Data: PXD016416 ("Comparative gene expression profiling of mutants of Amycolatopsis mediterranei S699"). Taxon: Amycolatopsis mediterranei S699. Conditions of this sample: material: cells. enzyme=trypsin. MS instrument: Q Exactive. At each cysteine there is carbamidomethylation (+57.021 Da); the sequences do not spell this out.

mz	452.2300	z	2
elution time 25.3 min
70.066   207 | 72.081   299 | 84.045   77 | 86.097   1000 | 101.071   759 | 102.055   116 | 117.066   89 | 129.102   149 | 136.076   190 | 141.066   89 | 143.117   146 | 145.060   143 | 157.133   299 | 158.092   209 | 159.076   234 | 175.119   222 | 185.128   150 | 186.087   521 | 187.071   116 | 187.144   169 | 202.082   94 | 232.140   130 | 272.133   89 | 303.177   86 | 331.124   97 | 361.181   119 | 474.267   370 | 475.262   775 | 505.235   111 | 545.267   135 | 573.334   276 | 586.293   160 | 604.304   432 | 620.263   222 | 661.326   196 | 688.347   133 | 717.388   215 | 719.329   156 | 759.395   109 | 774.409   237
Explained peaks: {"y1": 175.119, "y2": 232.140, "y3": 361.181, "y4": 474.267, "y5": 573.334, "y7": 759.395, "b2": 145.060, "b3": 202.082, "b4": 331.124, "y1-NH3": 158.092, "a2": 117.066, "imm(V)": 72.081, "imm(E-H2O)": 84.045, "imm(L/I)": 86.097, "imm(E)": 102.055}
Plausible peptides:
* SGGEVLEGR | confident
PTMs: none | Calculated monoisotopic mass: 902.4458 Da | Matched intensity: 36% | Bonds covered: 7 of 8 | From protein: Peptidyl-tRNA hydrolase (pth, A0A9R0UDG9) | Taxon: Amycolatopsis mediterranei